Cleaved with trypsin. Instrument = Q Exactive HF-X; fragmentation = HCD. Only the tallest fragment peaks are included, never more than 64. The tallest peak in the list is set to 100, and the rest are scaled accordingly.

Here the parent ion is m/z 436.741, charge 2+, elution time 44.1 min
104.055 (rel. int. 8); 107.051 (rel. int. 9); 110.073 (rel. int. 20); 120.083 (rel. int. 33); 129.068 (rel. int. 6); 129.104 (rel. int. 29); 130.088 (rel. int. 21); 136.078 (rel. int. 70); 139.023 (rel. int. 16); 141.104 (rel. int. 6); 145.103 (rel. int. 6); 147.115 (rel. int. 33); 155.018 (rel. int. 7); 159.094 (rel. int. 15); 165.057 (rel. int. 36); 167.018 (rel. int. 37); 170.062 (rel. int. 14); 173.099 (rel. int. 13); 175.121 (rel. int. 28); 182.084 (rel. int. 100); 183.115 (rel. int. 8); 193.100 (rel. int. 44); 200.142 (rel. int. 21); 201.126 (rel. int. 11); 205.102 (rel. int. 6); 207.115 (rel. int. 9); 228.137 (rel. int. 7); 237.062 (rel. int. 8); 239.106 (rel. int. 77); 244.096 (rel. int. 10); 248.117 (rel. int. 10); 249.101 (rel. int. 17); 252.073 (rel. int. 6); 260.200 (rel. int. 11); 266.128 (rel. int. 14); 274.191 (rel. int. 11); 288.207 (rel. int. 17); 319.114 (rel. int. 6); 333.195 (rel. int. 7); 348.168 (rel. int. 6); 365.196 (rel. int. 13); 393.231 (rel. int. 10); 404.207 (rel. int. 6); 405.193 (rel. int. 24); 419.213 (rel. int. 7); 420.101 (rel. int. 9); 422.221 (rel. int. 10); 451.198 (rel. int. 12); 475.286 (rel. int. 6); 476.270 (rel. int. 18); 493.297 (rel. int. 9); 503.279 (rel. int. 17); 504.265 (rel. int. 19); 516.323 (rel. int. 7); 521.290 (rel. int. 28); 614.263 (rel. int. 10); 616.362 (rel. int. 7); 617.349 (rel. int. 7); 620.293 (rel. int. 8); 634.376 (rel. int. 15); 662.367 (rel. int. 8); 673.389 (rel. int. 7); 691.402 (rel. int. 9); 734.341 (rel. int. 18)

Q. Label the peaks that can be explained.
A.
| m/z | ion |
|---|---|
| 182.084 | y1 |
| 239.106 | y2 |
| 266.128 | b2 |
| 365.196 | b3 |
| 422.221 | b4 |
| 521.290 | b5 |
| 634.376 | b6 |
| 691.402 | b7 |
| 248.117 | b2-H2O |
| 249.101 | b2-NH3 |
| 348.168 | b3-NH3 |
| 404.207 | b4-H2O |
| 405.193 | b4-NH3 |
| 503.279 | b5-H2O |
| 504.265 | b5-NH3 |
| 616.362 | b6-H2O |
| 617.349 | b6-NH3 |
| 673.389 | b7-H2O |
| 493.297 | a5 |
| 393.231 | HVGV internal |
| 110.073 | immonium H |
| 136.078 | immonium Y |

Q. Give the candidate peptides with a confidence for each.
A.
1. QHVGVLGY (confidence 99%)